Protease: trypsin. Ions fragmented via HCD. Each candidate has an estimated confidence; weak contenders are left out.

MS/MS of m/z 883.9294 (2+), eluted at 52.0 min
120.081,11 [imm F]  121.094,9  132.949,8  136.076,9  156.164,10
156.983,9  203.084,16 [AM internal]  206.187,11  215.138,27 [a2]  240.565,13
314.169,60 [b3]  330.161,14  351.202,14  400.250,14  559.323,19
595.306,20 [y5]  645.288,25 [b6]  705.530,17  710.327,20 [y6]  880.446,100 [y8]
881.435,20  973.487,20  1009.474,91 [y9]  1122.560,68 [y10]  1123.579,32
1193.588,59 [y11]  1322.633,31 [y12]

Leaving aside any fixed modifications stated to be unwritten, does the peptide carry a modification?
No, nothing to report.

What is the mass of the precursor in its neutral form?
1765.844 Da, which is the difference m/z − 1.00728 multiplied by 2.

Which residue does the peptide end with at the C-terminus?
The residue is lysine (K).

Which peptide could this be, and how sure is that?
#1 ELAMEALEGLDFETAK 0.99

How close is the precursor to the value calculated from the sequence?
The deviation from the calculated m/z of 883.9295 is -0.1 ppm.

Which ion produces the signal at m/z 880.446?
The peak at m/z 880.446 is the ion y8, which here means the last 8 residues (GLDFETAK), charge 1+.

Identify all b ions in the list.
b3 and b6.

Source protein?
Intraflagellar transport protein 122 homolog (IFT122, Q9HBG6), residues 648 to 663.